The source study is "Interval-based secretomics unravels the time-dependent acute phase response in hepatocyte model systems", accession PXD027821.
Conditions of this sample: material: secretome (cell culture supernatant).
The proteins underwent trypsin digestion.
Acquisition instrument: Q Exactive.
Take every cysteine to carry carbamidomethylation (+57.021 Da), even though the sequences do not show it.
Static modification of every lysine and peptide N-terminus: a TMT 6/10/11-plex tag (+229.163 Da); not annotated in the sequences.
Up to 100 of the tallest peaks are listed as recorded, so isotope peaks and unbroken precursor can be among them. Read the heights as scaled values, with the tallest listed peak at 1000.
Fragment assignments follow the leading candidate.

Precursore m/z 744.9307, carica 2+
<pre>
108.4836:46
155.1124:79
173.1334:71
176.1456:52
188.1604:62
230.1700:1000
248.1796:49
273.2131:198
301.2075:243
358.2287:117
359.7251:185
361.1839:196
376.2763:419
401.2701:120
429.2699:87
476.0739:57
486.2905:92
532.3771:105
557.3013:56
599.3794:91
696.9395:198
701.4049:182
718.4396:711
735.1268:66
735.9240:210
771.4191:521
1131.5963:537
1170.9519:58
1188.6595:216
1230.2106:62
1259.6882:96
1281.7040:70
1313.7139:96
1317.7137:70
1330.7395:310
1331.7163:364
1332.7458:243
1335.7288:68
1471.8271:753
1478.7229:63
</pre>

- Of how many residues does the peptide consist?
  A total of 11 residues.

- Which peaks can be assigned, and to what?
  376.28,y1
532.38,y2
718.44,y4
1188.66,y10
301.21,b1
358.23,b2
429.27,b3
486.29,b4
599.38,b5
771.42,b7
557.30,b10++
701.40,y4-NH3
273.21,a1
401.27,a3
735.92,parent-H2O++
230.17,cleaved tag

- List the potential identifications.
  #1 AGAGLGDGERK [confident]

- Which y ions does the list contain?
  y1, y2, y4 and y10.

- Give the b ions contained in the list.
  b1, b2, b3, b4, b5, b7 and b10.